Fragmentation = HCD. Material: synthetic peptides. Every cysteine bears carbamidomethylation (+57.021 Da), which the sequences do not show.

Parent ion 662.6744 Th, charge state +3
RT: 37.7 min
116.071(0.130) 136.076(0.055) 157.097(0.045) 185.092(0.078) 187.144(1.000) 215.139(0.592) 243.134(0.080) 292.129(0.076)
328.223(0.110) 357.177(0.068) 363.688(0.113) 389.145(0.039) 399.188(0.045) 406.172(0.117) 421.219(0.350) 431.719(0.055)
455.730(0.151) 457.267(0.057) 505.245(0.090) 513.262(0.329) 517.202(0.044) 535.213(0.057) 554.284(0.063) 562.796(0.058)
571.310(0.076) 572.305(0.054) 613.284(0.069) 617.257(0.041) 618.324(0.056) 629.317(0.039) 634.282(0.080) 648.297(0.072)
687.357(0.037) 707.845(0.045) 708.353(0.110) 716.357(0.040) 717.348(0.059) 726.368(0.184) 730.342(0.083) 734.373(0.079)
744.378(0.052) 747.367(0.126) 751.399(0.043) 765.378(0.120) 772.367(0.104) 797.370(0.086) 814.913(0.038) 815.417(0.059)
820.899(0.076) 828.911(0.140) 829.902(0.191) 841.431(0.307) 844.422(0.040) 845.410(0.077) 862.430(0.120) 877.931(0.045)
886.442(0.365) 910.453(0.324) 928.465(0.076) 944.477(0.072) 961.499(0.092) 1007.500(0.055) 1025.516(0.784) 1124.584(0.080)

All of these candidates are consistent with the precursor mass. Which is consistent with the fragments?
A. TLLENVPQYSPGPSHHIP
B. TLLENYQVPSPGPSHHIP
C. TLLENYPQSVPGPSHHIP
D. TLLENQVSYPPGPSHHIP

Result: B, TLLENYQVPSPGPSHHIP. Number of matched b and y ions: 14 for A, 21 for B, 14 for C and 13 for D.

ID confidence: almost certain
Matched peaks:
116.071: y1
687.357: y6
744.378: y7
841.431: y8
421.219: y8^2+
928.465: y9
1025.516: y10
513.262: y10^2+
1124.584: y11
562.796: y11^2+
708.353: y13^2+
765.378: y14^2+
829.902: y15^2+
886.442: y16^2+
215.139: b2
328.223: b3
457.267: b4
571.310: b5
734.373: b6
862.430: b7
961.499: b8
726.368: y7-H2O
363.688: y7-H2O^2+
910.453: y9-H2O
455.730: y9-H2O^2+
1007.500: y10-H2O
820.899: y15-H2O^2+
877.931: y16-NH3^2+
554.284: b5-NH3
716.357: b6-H2O
717.348: b6-NH3
844.422: b7-H2O
845.410: b7-NH3
944.477: b8-NH3
187.144: a2
157.097: int(PS-CO)
185.092: int(PS)
243.134: int(LE)
292.129: int(YQ)
357.177: int(LEN)
406.172: int(NYQ)
505.245: int(NYQV)
535.213: int(ENYQ)
613.284: int(PGPSHH)
136.076: imm. Y